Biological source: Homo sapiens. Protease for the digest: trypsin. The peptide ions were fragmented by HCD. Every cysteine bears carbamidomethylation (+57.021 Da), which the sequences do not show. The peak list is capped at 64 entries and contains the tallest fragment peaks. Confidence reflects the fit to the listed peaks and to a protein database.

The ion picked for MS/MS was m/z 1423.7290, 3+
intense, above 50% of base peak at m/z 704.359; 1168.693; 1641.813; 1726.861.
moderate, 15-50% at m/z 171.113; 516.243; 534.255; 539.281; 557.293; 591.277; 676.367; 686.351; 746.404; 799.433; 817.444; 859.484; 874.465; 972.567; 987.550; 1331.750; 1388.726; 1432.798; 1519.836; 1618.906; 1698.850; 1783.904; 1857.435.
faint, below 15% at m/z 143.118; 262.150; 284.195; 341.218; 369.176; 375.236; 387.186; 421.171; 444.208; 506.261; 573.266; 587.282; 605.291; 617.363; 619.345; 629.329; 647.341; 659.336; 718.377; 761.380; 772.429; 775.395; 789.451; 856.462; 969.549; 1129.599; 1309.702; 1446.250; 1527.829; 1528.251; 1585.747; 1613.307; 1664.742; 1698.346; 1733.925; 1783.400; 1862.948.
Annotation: 262.150 y2+ +SR, 375.236 y3+ +L, 617.363 y5+ +EL, 746.404 y6+ +E, 859.484 y7+ +I, 972.567 y8+ +L, 1168.693 y10+ +PV, 1331.750 y11+ +Y, 1432.798 y12+ +T, 1519.836 y13+ +S, 1618.906 y14+ +V, 1733.925 y15+ +D, 1862.948 y16+ +E, 1129.599 y20++, 1309.702 y23++ +GRF, 1388.726 y25++ +GT, 1446.250 y26++ +D, 1613.307 y29++ +GNY, 1641.813 y30++ +G, 1698.346 y31++ +I, 1726.861 y32++ +G, 1783.400 y33++ +I, 171.113 b2+ +AV, 284.195 b3+ +I, 341.218 b4+ +G, 557.293 b6+ +SE, 704.359 b7+ +F, 817.444 b8+ +I, 874.465 b9+ +G, 987.550 b10+ +I, 539.281 b6-H2O+, 686.351 b7-H2O+, 799.433 b8-H2O+, 856.462 b9-H2O+, 969.549 b10-H2O+, 143.118 a2+, 676.367 a7+, 789.451 a8+, 387.186 internal IGSE, 421.171 internal GSEF, 1698.850 y31++ iso1, 1783.904 y33++ iso1
Best hit: AVIGSEFIGIGGNYDGTGRFPQGLEDVSTYPVLIEELLSR
Match confidence: secure
Modifications: none | Elemental formula: C192H298N48O62 | Error: +0.2 ppm | Share of listed intensity explained: 80% | Cleavages seen: 26 of 39 | Protein: Dipeptidase 3 (DPEP3, Q9H4B8) | Position in protein: 347-386 | Taxon: Homo sapiens | Precursor neutral mass: 4268.165 Da